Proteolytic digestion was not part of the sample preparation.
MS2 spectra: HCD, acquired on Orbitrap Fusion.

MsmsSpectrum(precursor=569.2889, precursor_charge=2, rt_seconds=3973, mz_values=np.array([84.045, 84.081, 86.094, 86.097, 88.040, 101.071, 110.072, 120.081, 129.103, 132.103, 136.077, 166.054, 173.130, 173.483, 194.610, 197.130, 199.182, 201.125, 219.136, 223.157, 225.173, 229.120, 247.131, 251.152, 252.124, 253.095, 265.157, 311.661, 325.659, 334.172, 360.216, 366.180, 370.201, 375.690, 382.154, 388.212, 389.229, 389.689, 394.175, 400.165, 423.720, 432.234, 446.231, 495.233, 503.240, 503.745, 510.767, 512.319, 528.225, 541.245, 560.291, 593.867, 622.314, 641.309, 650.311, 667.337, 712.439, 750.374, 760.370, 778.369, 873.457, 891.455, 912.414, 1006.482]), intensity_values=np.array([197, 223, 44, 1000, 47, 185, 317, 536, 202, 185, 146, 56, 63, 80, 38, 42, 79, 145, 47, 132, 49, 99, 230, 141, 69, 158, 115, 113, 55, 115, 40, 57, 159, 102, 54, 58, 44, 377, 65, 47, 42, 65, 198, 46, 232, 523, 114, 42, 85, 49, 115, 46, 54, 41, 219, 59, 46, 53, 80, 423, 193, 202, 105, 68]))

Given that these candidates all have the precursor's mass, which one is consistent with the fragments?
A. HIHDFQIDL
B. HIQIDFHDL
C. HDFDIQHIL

It is A, HIHDFQIDL.

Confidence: 99%
What each peak is: imm. L/I (86.097), imm. F (120.081), b8++ (503.745), b6 (778.369), b6++ (389.689), imm. H (110.072), b4 (503.240), y2 (247.131), b5 (650.311), b7 (891.455), b7++ (446.231), imm. Q-NH3 (84.045), y1 (132.103), imm. Q (101.071), b3-H2O (370.201), int(HD) (253.095), b2 (251.152), a2 (223.157), precursor-H2O++ (560.291), y2-H2O (229.120), int(HDFQ) (528.225), b4++ (252.124), b8 (1006.482), b3 (388.212), int(IHD) (366.180), b5++ (325.659), a5 (622.314), y6 (750.374), imm. D (88.040), int(HDF) (400.165), b8-NH3++ (495.233), y3 (360.216)